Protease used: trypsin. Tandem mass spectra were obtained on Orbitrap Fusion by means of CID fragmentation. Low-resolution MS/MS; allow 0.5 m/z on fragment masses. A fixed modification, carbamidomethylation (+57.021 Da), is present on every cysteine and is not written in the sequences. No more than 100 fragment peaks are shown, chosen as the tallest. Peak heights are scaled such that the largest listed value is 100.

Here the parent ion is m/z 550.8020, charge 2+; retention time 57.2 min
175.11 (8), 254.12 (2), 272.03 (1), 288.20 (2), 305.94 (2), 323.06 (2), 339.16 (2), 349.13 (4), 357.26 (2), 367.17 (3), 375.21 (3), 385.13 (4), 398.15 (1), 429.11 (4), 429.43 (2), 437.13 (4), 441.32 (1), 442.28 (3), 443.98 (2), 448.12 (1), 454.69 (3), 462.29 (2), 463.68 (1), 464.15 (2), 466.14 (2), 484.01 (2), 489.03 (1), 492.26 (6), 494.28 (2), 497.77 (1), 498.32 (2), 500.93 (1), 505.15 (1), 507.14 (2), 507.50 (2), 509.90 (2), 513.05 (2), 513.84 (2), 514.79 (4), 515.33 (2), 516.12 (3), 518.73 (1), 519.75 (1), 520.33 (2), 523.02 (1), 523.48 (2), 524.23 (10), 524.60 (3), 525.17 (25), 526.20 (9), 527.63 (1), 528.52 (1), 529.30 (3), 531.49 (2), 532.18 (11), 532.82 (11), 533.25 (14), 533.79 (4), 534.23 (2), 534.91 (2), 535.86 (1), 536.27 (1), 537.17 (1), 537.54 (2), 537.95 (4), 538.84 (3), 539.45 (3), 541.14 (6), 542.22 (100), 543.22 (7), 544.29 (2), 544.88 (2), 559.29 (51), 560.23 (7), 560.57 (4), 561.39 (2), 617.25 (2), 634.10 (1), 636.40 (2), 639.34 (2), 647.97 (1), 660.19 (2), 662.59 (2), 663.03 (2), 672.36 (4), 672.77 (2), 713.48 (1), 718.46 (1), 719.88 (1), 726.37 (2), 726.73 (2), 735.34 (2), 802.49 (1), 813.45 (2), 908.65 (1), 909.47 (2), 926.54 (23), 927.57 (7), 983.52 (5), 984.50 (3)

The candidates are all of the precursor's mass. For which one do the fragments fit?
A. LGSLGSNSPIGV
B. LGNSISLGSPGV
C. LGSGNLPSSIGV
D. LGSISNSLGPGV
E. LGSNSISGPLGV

Candidate C. Number of matched b and y ions: 7 for A, 5 for B, 13 for C, 6 for D and 8 for E.

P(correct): 0.99
Explained peaks: y2 +GV at 175.11, y4 +SI at 375.21, y6 +PS at 559.29, y7 +L at 672.36, b5 at 429.11, b8 +LPS at 726.37, b9 +S at 813.45, b10 +I at 926.54, b11 +G at 983.52, b6-H2O at 524.23, b6-NH3 at 525.17, b10-NH3 at 909.47, b6-NH3 M+1 at 526.20, y6 M+1 at 560.23, b10 M+1 at 927.57, b11 M+1 at 984.50